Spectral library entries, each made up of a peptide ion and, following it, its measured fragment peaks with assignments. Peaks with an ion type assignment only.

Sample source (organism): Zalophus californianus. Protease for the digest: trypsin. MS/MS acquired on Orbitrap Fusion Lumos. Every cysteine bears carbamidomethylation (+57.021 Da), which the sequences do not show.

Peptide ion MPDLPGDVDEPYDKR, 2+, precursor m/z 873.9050
175.119	17	y(1)
185.093	3	internal PD-CO
201.106	4	a(2)
213.087	29	internal PD
229.101	10	b(2)
270.109	7	internal PGD
303.214	50	y(2)
326.171	26	internal PDL
344.128	64	b(3)
369.180	3	internal PGDV
376.153	4	internal PYD
407.193	3	internal YDK
429.218	23	a(4)
457.212	11	b(4)
484.205	6	internal PGDVD
613.250	3	internal PGDVDE
645.802	17	y(11)++
678.357	22	y(5)
789.386	4	y(6)-H2O
807.402	29	y(6)
808.394	10	y(14)++
864.908	5	prec-H2O++
922.432	13	y(7)
1021.501	14	y(8)
1136.521	5	y(9)
1193.543	15	y(10)
1272.597	4	y(11)-H2O
1290.601	100	y(11)
1403.673	4	y(12)
1518.718	6	y(13)
Probability: 99%

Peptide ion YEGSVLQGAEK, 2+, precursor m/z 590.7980
129.102	10	y(1)-H2O
130.086	5	y(1)-NH3
136.076	100	imm. Y
147.113	9	y(1)
226.119	7	internal GSV-H2O
242.151	4	internal LQ
244.130	5	internal GSV
257.126	2	internal QGA
258.146	4	y(2)-H2O
265.119	71	a(2)
276.157	5	y(2)
293.115	28	b(2)
299.173	2	internal LQG
347.194	5	y(3)
350.136	5	b(3)
357.215	4	internal GSVL
386.169	3	internal QGAE
404.216	27	y(4)
419.158	4	b(4)-H2O
437.170	2	b(4)
514.264	6	y(5)-H2O
515.250	12	y(5)-NH3
532.275	15	y(5)
645.360	29	y(6)
744.428	13	y(7)
813.448	2	y(8)-H2O
831.460	8	y(8)
870.468	5	y(9)-H2O
888.482	78	y(9)
999.513	7	y(10)-H2O
1017.525	19	y(10)
Probability: 99%

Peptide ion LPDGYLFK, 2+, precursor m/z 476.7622
120.081	20	imm. F
129.103	30	y(1)-H2O
130.087	22	y(1)-NH3
136.076	12	imm. Y
147.113	44	y(1)
183.150	16	a(2)
211.145	8	b(2)
270.110	14	internal PDG
276.172	7	y(2)-H2O
294.183	43	y(2)
334.178	14	internal GYL
336.121	29	internal DGY
407.267	19	y(3)
411.216	6	y(7)-H2O++
420.221	100	y(7)++
433.174	32	internal PDGY
449.206	13	internal DGYL
468.248	29	prec-NH3++
518.264	28	a(5)
528.249	5	b(5)-H2O
546.259	25	b(5)
570.331	5	y(4)
627.353	51	y(5)
693.327	12	internal PDGYLF
742.380	94	y(6)
839.433	69	y(7)
Probability: 99%

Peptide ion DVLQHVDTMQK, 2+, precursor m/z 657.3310
129.102	64	y(1)-H2O
130.086	36	y(1)-NH3
147.112	46	y(1)
187.107	100	a(2)
215.102	82	b(2)
237.134	11	internal HV
242.150	27	internal LQ
257.160	21	y(2)-H2O
258.145	42	y(2)-NH3
275.172	24	y(2)
328.186	25	b(3)
352.161	14	internal HVD
379.210	10	internal LQH
406.212	14	y(3)
429.711	28	y(7)++
453.210	9	internal HVDT
456.247	8	b(4)
484.734	18	y(8)-H2O++
485.230	23	y(8)-NH3++
507.260	35	y(4)
550.284	20	y(9)++
565.309	19	a(5)
593.305	39	b(5)
622.287	48	y(5)
648.819	12	prec-NH3++
692.372	25	b(6)
721.354	46	y(6)
807.396	29	b(7)
841.384	11	y(7)-NH3
858.413	97	y(7)
890.434	28	b(8)-H2O
908.446	32	b(8)
968.463	13	y(8)-H2O
969.448	34	y(8)-NH3
986.470	21	y(8)
1021.480	16	b(9)-H2O
1039.489	15	b(9)
1099.556	21	y(9)
1167.544	9	b(10)
Probability: 99%

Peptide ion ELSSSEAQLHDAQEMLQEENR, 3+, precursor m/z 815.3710
175.118	66	y(1)
214.155	27	internal QL-CO
215.139	100	a(2)
217.082	13	internal SE
225.123	16	b(2)-H2O
242.150	24	internal QL
243.134	22	b(2)
289.162	16	y(2)
312.156	20	b(3)-H2O
418.206	16	y(3)
444.172	15	internal DAQE
547.247	24	y(4)
675.307	47	y(5)
750.335	30	y(12)++
788.388	50	y(6)
906.419	17	y(15)++
919.428	42	y(7)
1014.453	20	y(17)++
1048.473	42	y(8)
1092.978	13	y(19)-NH3++
1101.490	32	y(19)++
1176.532	25	y(9)
1247.574	42	y(10)
1362.594	54	y(11)
1499.649	44	y(12)
Probability: 99%

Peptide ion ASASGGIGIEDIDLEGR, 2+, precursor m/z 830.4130
159.077	13	b(2)
175.120	26	y(1)
212.104	17	b(3)-H2O
232.142	15	y(2)
361.186	13	y(3)
413.181	17	b(6)-H2O
474.265	23	y(4)
526.266	17	b(7)-H2O
589.302	13	y(5)
702.382	25	y(6)
817.408	15	y(7)
946.453	38	y(8)
1059.536	18	y(9)
1116.557	100	y(10)
1343.686	14	y(13)
Probability: 99%